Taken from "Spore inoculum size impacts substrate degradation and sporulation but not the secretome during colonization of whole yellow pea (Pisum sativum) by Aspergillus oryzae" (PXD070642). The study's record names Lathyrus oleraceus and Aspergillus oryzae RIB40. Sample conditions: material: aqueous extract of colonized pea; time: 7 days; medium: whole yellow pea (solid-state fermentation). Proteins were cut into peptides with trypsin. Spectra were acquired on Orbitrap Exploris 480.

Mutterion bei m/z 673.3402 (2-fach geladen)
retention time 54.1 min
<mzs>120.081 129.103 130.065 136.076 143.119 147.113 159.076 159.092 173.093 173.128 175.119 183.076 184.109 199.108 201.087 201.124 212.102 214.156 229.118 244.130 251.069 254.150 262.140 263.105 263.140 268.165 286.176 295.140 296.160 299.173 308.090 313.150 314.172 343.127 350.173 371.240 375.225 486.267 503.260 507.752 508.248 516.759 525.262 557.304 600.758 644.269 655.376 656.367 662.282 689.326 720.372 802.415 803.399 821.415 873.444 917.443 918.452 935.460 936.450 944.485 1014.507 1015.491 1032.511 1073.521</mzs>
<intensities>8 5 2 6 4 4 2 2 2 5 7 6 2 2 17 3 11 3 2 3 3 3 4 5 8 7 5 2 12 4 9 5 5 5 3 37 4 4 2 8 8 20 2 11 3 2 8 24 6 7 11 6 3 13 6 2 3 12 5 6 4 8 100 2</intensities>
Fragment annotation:
  136.076 imm(Y)
  173.093 a2
  173.128 int SL-CO
  175.119 y1
  183.076 b2-H2O
  184.109 int PN-CO
  201.087 b2
  201.124 int SL
  212.102 int PN
  286.176 a3
  295.140 int PNT-H2O
  296.160 b3-H2O
  313.150 int PNT
  314.172 b3
  371.240 y3
  486.267 y4
  507.752 y9-H2O^2
  516.759 y9^2
  525.262 b5
  557.304 y5
  662.282 int PNTYAD
  720.372 y6
  803.399 y7-H2O
  821.415 y7
  917.443 y8-H2O
  935.460 y8
  1014.507 y9-H2O
  1015.491 y9-NH3
  1032.511 y9
First choice: (+42.01)-ASLPNTYADPVR
Est. probability: 0.99
Modifications: acetylation on the N-terminus | Explained intensity: 65% | Bond coverage: 9 of 11 | Protein match: S-methyl-5'-thioadenosine phosphorylase (AO090001000546, Q2UN10) | Organism: Aspergillus oryzae | Measured neutral mass: 1344.666 Da